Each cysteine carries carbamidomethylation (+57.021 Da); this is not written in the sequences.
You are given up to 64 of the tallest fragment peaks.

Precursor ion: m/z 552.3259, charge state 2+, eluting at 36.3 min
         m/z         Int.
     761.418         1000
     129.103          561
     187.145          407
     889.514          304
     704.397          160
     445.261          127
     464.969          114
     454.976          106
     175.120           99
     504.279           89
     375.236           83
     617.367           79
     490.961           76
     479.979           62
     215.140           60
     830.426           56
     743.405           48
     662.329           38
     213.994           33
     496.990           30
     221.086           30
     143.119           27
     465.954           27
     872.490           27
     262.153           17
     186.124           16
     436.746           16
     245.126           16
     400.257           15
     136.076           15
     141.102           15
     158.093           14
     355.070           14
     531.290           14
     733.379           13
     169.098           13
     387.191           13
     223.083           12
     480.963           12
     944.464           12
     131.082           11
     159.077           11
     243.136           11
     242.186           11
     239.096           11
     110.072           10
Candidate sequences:
1) TLKGSIELSR 99%
Modified residues: none | Backbone bonds with an ion: 8 of 9 | Source protein: Tyrosine-protein kinase ITK/TSK (ITK, Q08881) | Position in protein: 50-59 | Protein's organism: Homo sapiens | Residues whose order the peaks leave open: T1-L2
Fragment assignments: 175.12 -> y1; 262.15 -> y2; 375.24 -> y3; 504.28 -> y4; 617.37 -> y5; 704.40 -> y6; 761.42 -> y7; 889.51 -> y8; 445.26 -> y8++; 215.14 -> b2; 400.26 -> b4; 158.09 -> y1-NH3; 245.13 -> y2-NH3; 743.41 -> y7-H2O; 872.49 -> y8-NH3; 436.75 -> y8-NH3++; 187.15 -> a2; 186.12 -> internal-KG; 242.19 -> internal-LK; 243.14 -> internal-IE; 387.19 -> internal-GSIE

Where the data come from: Sample from Homo sapiens. Proteins were subjected to digestion with trypsin. The peptide ions were fragmented by HCD.